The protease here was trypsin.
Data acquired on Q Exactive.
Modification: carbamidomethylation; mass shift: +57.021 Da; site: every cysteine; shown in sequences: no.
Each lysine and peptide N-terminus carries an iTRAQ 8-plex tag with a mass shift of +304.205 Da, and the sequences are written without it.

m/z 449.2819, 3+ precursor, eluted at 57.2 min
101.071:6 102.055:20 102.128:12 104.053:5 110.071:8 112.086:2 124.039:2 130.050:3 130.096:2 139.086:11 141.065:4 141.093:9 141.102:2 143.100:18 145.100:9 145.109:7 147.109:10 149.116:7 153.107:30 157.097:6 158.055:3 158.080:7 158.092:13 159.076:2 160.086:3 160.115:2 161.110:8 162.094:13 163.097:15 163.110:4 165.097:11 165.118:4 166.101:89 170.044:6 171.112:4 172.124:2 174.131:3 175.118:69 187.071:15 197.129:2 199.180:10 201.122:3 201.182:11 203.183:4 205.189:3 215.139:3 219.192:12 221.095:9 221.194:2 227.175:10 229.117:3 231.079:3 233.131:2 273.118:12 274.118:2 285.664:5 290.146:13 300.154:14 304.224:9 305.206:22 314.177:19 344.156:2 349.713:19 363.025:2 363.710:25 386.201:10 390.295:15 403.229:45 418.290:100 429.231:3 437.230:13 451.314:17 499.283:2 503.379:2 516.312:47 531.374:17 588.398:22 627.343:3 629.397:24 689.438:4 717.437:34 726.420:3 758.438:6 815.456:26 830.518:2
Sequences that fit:
  LLGELLLDR (leaning, 70%)
  LLGELILDR (doubtful, 30%)
I/L variants: identical fragment masses.
Precursor neutral mass: 1344.824 Da
Peak assignments (best match):
175.118,y1 +R
290.146,y2 +D
403.229,y3 +L
516.312,y4 +L
629.397,y5 +L
758.438,y6 +E
815.456,y7 +G
418.290,b1 +L
531.374,b2 +L
588.398,b3 +G
717.437,b4 +E
830.518,b5 +L
158.092,y1-17
273.118,y2-17
386.201,y3-17
499.283,y4-17
390.295,a1
503.379,a2
159.076,int. GE-28
171.112,int. LG
187.071,int. GE
199.180,int. LL-28
201.122,int. LD-28
227.175,int. LL
229.117,int. LD
300.154,int. LGE
102.055,immonium E
112.086,immonium R-17